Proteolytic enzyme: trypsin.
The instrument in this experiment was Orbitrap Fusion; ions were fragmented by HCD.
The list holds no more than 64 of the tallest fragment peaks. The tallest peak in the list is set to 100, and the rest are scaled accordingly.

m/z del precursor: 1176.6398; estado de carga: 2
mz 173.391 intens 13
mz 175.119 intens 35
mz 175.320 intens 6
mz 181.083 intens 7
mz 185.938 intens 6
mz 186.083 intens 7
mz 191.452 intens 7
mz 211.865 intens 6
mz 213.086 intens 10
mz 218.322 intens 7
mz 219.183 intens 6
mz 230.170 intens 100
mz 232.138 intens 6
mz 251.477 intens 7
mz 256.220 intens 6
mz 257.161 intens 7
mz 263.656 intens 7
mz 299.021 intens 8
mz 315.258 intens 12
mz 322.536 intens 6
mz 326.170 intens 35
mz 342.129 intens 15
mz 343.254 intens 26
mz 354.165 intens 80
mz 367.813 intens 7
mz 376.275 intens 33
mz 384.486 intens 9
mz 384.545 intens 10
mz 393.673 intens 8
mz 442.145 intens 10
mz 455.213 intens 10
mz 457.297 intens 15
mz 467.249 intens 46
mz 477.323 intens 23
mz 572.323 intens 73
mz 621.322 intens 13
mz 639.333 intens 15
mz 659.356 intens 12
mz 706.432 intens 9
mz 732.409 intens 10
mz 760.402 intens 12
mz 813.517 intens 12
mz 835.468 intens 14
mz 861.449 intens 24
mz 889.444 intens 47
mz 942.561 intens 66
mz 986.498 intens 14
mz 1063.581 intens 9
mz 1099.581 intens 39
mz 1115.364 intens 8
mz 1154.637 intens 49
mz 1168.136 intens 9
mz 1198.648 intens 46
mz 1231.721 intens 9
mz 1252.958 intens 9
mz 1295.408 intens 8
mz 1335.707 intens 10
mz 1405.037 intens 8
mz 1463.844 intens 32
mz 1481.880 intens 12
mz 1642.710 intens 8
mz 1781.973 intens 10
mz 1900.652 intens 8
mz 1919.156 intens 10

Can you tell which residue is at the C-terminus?
Arginine, written R.

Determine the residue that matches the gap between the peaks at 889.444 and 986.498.
Spacing 97.054 -> proline (P), residue mass 97.053.

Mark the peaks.
175.119,y1
813.517,y7
942.561,y8
1154.637,y10
1463.844,y13
343.254,b1
457.297,b2
572.323,b3
659.356,b4
760.402,b5
889.444,b6
986.498,b7
1099.581,b8
1198.648,b9
257.161,y2-NH3
315.258,a1
732.409,a5
861.449,a6
1168.136,precursor-NH3++
213.086,int(PD)
342.129,int(PDE)
455.213,int(PDEL)
639.333,int(PDELAL)
230.170,tag ion

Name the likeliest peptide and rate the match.
(tmt)-LNDSTEPLVPDELALELVR 90%

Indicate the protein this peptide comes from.
Dizzy isoform BI (dzy, B8Q6A6), residues 840 to 858; number of other genes with the same peptide: 1.

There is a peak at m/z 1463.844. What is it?
Assignment for m/z 1463.844: y13, i.e. the last 13 residues (PLVPDELALELVR), charge 1+.

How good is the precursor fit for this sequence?
The calculated m/z is 1176.6466, so the error is -5.8 ppm.